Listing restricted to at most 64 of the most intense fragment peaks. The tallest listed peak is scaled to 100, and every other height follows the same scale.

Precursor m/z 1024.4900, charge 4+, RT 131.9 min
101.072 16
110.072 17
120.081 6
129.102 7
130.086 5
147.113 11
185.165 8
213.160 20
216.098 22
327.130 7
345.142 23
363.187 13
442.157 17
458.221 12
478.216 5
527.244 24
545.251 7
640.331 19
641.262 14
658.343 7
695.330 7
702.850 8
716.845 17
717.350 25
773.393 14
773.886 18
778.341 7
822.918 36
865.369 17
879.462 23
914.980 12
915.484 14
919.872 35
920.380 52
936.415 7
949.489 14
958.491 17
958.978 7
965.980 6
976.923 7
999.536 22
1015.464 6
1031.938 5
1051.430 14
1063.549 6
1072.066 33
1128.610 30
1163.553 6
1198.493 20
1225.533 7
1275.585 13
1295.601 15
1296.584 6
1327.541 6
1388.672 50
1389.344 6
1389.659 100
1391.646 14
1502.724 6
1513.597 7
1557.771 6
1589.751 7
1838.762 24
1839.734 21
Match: LVLGTHTSDEQNHLVIASVQLPNDDAQ(deam)FDASHYDSEK [strong]
PTMs: deamidation on Q27; Protein match: Histone-binding protein RBBP4 (RBBP4, Q09028); Taxon: Homo sapiens; Observed mass: 4093.931 Da; Stretches of unproven order: L1-V2, L3-N12, V19-Q20, P22-D24, D25-A26, H32-Y33, S35-E36
Identified fragments: 101.072 imm Q | 110.072 imm H | 120.081 imm F | 129.102 y1-H2O | 130.086 y1-NH3 | 147.113 y1 | 185.165 a2 | 213.160 b2 | 327.130 int(PND) | 363.187 y3 | 442.157 int(PNDD) | 478.216 y4 | 716.845 b13 2+ | 717.350 b13 2+ isotope | 773.393 b14 2+ | 778.341 y6 | 822.918 b15 2+ | 865.369 y7 | 879.462 b16 2+ | 914.980 b17 2+ | 915.484 b17 2+ isotope | 920.380 y16 2+ | 936.415 y8 | 949.489 b18-H2O 2+ | 958.491 b18 2+ | 976.923 y17 2+ | 999.536 b19-NH3 2+ | 1031.938 y18-H2O 2+ | 1051.430 y9 | 1063.549 b20-NH3 2+ | 1072.066 b20 2+ | 1128.610 b21 2+ | 1163.553 b11-H2O | 1198.493 y10 | 1275.585 y23 2+ | 1295.601 b12 | 1327.541 y11 | 1391.646 y25-H2O 2+ | 1513.597 y13 | 1839.734 y16

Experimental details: Sample source (organism): Homo sapiens. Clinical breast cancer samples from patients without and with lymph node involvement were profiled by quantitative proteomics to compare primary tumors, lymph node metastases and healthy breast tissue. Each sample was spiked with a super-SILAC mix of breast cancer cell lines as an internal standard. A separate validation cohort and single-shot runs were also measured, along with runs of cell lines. Recorded for this sample: material: cell line. Digestion protease: trypsin. Peptides were fragmented with HCD.